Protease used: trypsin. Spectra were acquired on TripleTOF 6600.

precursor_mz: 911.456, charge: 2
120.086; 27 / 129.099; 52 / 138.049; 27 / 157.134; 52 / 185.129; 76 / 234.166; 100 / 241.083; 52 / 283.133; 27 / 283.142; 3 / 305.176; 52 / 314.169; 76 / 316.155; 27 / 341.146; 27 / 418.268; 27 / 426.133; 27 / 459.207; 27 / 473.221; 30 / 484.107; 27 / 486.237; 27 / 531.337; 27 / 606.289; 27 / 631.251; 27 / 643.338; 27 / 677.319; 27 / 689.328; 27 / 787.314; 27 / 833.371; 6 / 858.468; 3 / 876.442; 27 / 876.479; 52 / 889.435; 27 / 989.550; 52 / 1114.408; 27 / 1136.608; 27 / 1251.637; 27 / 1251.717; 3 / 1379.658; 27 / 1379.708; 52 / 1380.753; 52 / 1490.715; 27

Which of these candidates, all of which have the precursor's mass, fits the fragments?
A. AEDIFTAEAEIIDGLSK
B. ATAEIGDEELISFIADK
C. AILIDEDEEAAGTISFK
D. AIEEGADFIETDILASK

D, AIEEGADFIETDILASK. Counting the matched b and y ions gives 1 for A, 1 for B, 1 for C and 11 for D.

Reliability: near certain, 99%
Labelled peaks:
mz,ion
185.13,b2
314.17,b3
129.10,y1-H2O
157.13,a2
305.18,y3
876.48,y8
989.55,y9
1379.71,y13
418.27,y4
459.21,internal-IETD
531.34,y5
1136.61,y10
1251.64,y11
1490.72,y14-H2O
833.37,b8
858.47,y8-H2O